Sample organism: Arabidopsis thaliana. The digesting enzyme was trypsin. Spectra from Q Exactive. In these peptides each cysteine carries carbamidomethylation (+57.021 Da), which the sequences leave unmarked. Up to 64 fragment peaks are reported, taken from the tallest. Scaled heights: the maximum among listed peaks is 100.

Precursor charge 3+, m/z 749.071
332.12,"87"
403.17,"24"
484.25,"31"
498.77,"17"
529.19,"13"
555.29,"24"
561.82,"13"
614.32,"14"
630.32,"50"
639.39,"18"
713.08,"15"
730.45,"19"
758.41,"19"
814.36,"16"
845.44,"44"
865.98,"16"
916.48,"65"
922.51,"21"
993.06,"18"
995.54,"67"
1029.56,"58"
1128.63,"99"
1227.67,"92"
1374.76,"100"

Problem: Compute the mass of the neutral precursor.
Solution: Mass (neutral) 2244.191 Da, computed as (m/z − 1.00728) × 3.

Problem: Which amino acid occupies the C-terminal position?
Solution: K, lysine.

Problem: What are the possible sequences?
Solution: [Acetyl]-AM[Oxidation]AALNQLFVVLASKPEQEK (99%)

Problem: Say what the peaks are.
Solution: b3+ = 332.12 | b4+ = 403.17 | y5+ = 630.32 | y6+ = 758.41 | y7+ = 845.44 | y8+ = 916.48 | y18++ = 993.06 | y9+ = 1029.56 | y10+ = 1128.63 | y11+ = 1227.67 | y12+ = 1374.76

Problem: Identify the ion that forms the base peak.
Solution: The peak at m/z 1374.76 is assigned to y12+, which represents the last 12 residues (FVVLASKPEQEK), charge 1+.

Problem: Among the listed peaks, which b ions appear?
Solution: b3 and b4.

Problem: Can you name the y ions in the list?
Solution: y5, y6, y7, y8, y9, y10, y11, y12 and y18.

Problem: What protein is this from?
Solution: T25N20.8 (Q9ZVZ5), residues 2 to 21; number of other genes with the same peptide: 3.